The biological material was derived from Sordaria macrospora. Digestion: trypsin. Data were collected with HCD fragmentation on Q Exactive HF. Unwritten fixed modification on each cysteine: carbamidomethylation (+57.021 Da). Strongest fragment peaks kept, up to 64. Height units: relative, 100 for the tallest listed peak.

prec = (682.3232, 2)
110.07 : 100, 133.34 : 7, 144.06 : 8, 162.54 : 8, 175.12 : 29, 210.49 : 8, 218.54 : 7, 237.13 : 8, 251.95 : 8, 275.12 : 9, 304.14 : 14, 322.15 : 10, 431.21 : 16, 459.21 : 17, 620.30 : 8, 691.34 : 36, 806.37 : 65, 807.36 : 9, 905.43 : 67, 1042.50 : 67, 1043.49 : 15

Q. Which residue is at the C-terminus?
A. Arginine, symbol R.

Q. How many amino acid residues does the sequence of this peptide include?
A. 13 amino acid residues.

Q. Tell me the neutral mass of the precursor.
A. The calculation (m/z − 1.00728) × 2 returns 1362.632 Da.

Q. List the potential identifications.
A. PSHHVDASGSVDR
Estimated probability: 0.99

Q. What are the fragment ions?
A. 175.12: y1, 620.30: y6, 691.34: y7, 806.37: y8, 905.43: y9, 1042.50: y10, 322.15: b3, 459.21: b4, 304.14: b3-H2O, 431.21: a4, 237.13: internal-HV, 275.12: internal-HH, 110.07: H immonium

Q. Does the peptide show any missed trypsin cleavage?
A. No missed cleavages.

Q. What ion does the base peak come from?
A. The ion observed at m/z 110.07 is H immonium. It represents the immonium ion of histidine.

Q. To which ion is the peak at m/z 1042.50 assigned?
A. The peak at m/z 1042.50 is assigned to y10, which represents the last 10 residues (HVDASGSVDR), charge 1+.

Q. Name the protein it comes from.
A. 40S ribosomal protein S19 (SMACR_02105, A0A8S8ZGC6), residues 90 to 102.